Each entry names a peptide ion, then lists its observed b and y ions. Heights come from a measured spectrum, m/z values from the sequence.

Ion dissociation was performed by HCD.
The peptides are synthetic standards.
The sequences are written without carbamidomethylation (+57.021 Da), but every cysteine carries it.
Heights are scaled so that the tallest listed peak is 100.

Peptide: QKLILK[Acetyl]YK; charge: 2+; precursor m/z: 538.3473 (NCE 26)
[147.113, 11] (y_1+) | [257.161, 5] (b_2+) | [310.176, 21] (y_2+) | [370.245, 10] (b_3+) | [474.318, 13] (y_7++)
[480.282, 36] (y_3+) | [483.329, 3] (b_4+) | [593.366, 83] (y_4+) | [596.413, 1] (b_5+) | [706.450, 54] (y_5+)
[766.519, 2] (b_6+) | [819.534, 100] (y_6+) | [929.582, 3] (b_7+) | [947.629, 3] (y_7+)

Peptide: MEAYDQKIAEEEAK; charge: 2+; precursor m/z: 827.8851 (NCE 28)
[147.113, 21] (y_1+) | [218.150, 39] (y_2+) | [261.090, 62] (b_2+) | [332.127, 58] (b_3+) | [347.193, 15] (y_3+)
[476.235, 20] (y_4+) | [495.191, 5] (b_4+) | [523.280, 6] (y_9++) | [580.793, 7] (y_10++) | [605.278, 16] (y_5+)
[610.218, 18] (b_5+) | [654.792, 5] (b_11++) | [662.325, 32] (y_11++) | [676.315, 48] (y_6+) | [697.844, 100] (y_12++)
[719.314, 7] (b_12++) | [738.276, 7] (b_6+) | [762.365, 36] (y_13++) | [789.399, 44] (y_7+) | [866.371, 10] (b_7+)
[917.494, 30] (y_8+) | [979.455, 23] (b_8+) | [1045.552, 26] (y_9+) | [1050.492, 12] (b_9+) | [1160.579, 46] (y_10+)
[1179.535, 12] (b_10+) | [1308.578, 7] (b_11+) | [1323.643, 19] (y_11+) | [1394.680, 27] (y_12+) | [1437.620, 19] (b_12+)
[1508.657, 8] (b_13+)

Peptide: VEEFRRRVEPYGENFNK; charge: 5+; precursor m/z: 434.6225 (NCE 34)
[131.081, 2] (y_2++) | [147.113, 56] (y_1+) | [204.616, 7] (y_3++) | [229.118, 10] (b_2+) | [261.156, 39] (y_2+)
[325.182, 10] (b_7+++) | [358.161, 2] (b_3+) | [358.205, 19] (b_8+++) | [401.219, 100] (b_9+++) | [408.224, 21] (y_3+)
[433.570, 81] (b_10+++) | [487.270, 8] (b_7++) | [487.925, 31] (b_11+++) | [505.229, 16] (b_4+) | [506.932, 68] (b_12+++)
[522.267, 10] (y_4+) | [536.804, 4] (b_8++) | [549.946, 30] (b_13+++) | [587.960, 9] (b_14+++) | [601.325, 20] (b_9++)
[649.852, 11] (b_10++) | [731.383, 5] (b_11++) | [759.894, 15] (b_12++) | [824.416, 4] (b_13++)

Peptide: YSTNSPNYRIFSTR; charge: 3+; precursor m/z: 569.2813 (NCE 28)
[175.119, 3] (y_1+) | [251.103, 17] (b_2+) | [471.761, 2] (y_7++) | [510.267, 1] (y_4+) | [528.783, 2] (y_8++)
[577.309, 36] (y_9++) | [620.825, 33] (y_10++) | [677.847, 45] (y_11++) | [728.371, 100] (y_12++) | [771.887, 74] (y_13++)